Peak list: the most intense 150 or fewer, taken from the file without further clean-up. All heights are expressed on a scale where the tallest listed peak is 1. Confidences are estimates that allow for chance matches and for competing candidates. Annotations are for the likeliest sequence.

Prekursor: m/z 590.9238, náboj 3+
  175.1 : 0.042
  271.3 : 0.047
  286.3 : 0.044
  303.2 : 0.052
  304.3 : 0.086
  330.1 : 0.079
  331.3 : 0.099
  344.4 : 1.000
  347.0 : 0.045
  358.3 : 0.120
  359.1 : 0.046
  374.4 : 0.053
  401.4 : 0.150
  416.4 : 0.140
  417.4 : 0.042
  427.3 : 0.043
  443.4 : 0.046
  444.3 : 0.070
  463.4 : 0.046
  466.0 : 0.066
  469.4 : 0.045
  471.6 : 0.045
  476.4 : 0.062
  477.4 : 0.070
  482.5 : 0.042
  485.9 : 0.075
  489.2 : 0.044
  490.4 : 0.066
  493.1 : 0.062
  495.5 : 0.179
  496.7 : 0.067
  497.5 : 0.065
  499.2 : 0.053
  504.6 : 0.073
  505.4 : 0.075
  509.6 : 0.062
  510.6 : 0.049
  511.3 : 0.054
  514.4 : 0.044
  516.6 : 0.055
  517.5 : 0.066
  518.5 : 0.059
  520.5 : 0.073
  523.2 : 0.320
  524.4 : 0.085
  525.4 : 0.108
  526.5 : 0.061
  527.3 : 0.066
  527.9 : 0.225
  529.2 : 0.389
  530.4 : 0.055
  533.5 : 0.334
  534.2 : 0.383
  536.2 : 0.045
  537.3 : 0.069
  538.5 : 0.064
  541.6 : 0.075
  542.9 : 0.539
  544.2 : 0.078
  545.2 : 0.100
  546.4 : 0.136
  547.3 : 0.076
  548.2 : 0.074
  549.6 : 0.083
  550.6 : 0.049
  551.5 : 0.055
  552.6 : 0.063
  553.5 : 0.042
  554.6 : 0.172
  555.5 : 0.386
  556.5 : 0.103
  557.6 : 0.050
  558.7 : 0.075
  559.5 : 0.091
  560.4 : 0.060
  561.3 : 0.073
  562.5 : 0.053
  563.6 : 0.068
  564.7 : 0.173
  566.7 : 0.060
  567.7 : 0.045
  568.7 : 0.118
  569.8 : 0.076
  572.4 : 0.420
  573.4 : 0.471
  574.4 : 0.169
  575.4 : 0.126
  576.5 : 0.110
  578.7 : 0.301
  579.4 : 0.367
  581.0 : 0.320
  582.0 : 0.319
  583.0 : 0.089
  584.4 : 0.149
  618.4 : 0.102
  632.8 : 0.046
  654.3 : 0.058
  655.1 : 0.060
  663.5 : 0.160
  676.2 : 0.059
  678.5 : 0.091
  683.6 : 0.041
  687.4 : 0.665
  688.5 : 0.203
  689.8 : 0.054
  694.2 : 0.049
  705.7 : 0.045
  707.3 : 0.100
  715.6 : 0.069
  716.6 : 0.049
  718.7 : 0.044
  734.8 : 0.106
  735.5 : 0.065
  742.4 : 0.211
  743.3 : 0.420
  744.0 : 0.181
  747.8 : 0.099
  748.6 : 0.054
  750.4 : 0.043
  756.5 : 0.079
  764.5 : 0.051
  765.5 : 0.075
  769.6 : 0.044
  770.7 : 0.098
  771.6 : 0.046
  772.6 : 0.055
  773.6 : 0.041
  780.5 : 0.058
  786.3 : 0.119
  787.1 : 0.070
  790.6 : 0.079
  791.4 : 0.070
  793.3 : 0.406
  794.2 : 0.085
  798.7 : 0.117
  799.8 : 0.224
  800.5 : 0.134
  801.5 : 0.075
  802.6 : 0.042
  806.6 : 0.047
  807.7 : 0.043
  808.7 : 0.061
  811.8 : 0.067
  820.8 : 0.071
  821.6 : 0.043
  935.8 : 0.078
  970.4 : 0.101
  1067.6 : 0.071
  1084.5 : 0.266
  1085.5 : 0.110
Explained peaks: [(175.1, "y_1"), (416.4, "y_3"), (687.4, "y_5"), (344.4, "y_5++"), (401.4, "y_6++"), (663.5, "y_10++"), (743.3, "y_11++"), (799.8, "y_12++"), (286.3, "b_3"), (970.4, "b_8"), (1084.5, "b_9"), (542.9, "b_9++"), (678.5, "b_11++"), (742.4, "b_12++"), (798.7, "b_13++"), (533.5, "y_12+++ or b_9-H2O++"), (572.4, "y_4-H2O or y_13+++"), (417.4, "y_3 isotope"), (688.5, "y_5 isotope"), (1085.5, "b_9 isotope")]
Top candidate: GDLC(cam)EHEENPC(pam)QLR (75%)
Observed mass: 1769.750 Da

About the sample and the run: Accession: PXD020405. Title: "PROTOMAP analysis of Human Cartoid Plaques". The sample was taken from Homo sapiens. The sample: material: carotid atherosclerotic plaque tissue; clinical group: carotid atherosclerosis; method: SDS-PAGE in-gel tryptic digest, label-free LC-MS/MS; fraction: gel band 2. Protease for the digest: trypsin. Method used for fragmentation: CID. Fragment masses are of low resolution, good to about 0.5 m/z.